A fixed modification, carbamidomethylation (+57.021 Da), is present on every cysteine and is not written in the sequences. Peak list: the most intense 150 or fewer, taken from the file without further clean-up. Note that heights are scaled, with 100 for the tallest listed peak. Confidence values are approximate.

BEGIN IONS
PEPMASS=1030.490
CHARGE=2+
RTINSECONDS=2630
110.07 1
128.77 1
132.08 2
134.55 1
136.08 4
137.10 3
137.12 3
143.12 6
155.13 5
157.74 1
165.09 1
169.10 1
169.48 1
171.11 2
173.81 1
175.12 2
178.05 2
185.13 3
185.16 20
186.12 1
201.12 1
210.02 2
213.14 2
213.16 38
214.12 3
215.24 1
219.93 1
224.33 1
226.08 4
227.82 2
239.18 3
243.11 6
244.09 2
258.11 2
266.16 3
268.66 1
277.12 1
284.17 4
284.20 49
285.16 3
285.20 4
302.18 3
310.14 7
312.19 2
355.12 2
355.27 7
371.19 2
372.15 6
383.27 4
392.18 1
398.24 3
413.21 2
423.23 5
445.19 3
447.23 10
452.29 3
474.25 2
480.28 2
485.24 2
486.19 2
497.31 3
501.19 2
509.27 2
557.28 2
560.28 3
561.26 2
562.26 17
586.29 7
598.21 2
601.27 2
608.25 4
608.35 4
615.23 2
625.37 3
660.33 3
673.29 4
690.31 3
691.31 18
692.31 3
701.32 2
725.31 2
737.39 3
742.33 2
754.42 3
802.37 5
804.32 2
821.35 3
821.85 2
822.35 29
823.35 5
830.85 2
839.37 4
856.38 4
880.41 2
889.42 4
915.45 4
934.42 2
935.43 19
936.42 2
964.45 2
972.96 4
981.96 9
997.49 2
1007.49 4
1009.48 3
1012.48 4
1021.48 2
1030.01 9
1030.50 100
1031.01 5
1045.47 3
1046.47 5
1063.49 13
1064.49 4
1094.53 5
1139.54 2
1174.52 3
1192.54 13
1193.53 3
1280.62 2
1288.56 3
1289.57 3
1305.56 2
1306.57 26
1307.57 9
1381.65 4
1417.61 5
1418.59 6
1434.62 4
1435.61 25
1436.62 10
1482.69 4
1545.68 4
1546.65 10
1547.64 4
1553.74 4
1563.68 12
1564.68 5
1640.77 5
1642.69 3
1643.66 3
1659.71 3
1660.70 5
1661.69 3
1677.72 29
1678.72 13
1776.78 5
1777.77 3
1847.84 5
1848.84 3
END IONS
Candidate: VLAVNQENEQLMEDYEK(+8), firm
Calculated mass: 2058.9659 Da
Explained intensity: 63%
Backbone bonds with an ion: 15 of 16
Protein: Alpha-actinin-1 (ACTN1, P12814)
Location: 265-281
Stretches of unproven order: V1-L2
Assignments:
136.08 → imm(Y)
137.12 → y1-H2O
143.12 → int AV-CO
155.13 → y1
171.11 → int AV
185.13 → int LA
185.16 → a2
186.12 → int VN-CO
213.16 → b2
214.12 → int VN
226.08 → int EN-H2O
243.11 → int NQ
244.09 → int EN
258.11 → int QE
266.16 → y2-H2O
284.17 → y2
284.20 → b3
285.16 → int AVN
285.20 → b3 isotope
355.27 → a4
371.19 → int EQL
372.15 → int NQE
383.27 → b4
398.24 → int LAVN
413.21 → int AVNQ
447.23 → y3
480.28 → b5-NH3
485.24 → int NEQL
486.19 → int NQEN
497.31 → b5
562.26 → y4
625.37 → b6
673.29 → y5-H2O
691.31 → y5
692.31 → y5 isotope
737.39 → b7-NH3
754.42 → b7
822.35 → y6
823.35 → y6 isotope
830.85 → y13-NH3++
839.37 → y13++
935.43 → y7
997.49 → b9
1021.48 → p-H2O++
1045.47 → y8-H2O
1046.47 → y8-NH3
1063.49 → y8
1064.49 → y8 isotope
1174.52 → y9-H2O
1192.54 → y9
1193.53 → y9 isotope
1288.56 → y10-H2O
1289.57 → y10-H2O isotope
1306.57 → y10
1307.57 → y10 isotope
1417.61 → y11-H2O
1418.59 → y11-NH3
1435.61 → y11
1436.62 → y11 isotope
1545.68 → y12-H2O
1546.65 → y12-NH3
1547.64 → y12-NH3 isotope
1563.68 → y12
1564.68 → y12 isotope
1659.71 → y13-H2O
1660.70 → y13-NH3
1661.69 → y13-NH3 isotope
1677.72 → y13
1678.72 → y13 isotope
1847.84 → y15
1848.84 → y15 isotope

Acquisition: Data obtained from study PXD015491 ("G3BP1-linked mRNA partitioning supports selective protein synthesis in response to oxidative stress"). The biological source of the sample is Homo sapiens. Sample details: strain: PC-3; material: cells; extract: streptavidin pull-down of APEX-biotinylated proteins; silac mix: light empty-vector APEX control and heavy APEX-G3BP1. Enzyme used for proteolysis: trypsin. Acquisition details: instrument Orbitrap Fusion Lumos, fragmentation HCD.